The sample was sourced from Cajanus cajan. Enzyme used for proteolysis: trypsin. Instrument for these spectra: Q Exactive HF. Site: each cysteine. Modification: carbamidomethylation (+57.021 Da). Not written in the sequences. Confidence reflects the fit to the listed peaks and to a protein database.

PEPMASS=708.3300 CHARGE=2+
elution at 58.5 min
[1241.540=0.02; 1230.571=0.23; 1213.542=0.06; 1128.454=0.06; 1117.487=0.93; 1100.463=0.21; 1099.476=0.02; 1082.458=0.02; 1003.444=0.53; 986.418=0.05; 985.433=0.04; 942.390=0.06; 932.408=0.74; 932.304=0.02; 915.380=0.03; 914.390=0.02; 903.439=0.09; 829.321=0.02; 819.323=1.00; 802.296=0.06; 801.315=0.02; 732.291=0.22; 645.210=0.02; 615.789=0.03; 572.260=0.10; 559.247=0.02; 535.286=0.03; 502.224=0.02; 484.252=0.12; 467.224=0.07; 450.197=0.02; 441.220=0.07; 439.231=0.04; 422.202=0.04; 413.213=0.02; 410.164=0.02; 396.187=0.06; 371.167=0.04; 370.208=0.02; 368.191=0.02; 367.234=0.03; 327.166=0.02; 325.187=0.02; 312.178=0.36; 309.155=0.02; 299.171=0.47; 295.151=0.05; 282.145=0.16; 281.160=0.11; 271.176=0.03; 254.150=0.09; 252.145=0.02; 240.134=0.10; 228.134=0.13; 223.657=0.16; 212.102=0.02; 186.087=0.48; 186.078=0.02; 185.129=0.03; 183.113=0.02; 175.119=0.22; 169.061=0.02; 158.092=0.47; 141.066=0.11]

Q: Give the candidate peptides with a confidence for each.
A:
1. NALNALSCMEHR: near certain, 99%

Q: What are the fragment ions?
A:
819.323  y6
1117.487  y9
932.408  y7
1003.444  y8
186.087  b2
299.171  b3
158.092  a2
312.178  y2
1230.571  y10
175.119  y1
732.291  y5
1100.463  y9-NH3
282.145  b3-NH3
228.134  int. LN
484.252  b5
281.160  b3-H2O
572.260  y4
441.220  y3
467.224  b5-NH3
396.187  b4-NH3
802.296  y6-NH3
1213.542  y10-NH3
295.151  y2-NH3
986.418  y8-NH3
985.433  y8-H2O
615.789  y10^2
185.129  int. AL
271.176  a3
915.380  y7-NH3
502.224  y8^2
370.208  int. ALNA
559.247  y9^2
801.315  y6-H2O
413.213  b4
1099.476  y9-H2O
410.164  y6^2
914.390  y7-H2O
169.061  b2-NH3
1241.540  b11

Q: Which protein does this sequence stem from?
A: glutamate synthase (ferredoxin) (KK1_032080, A0A151RUY7), residues 120 to 131.

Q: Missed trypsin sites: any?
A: No missed cleavages.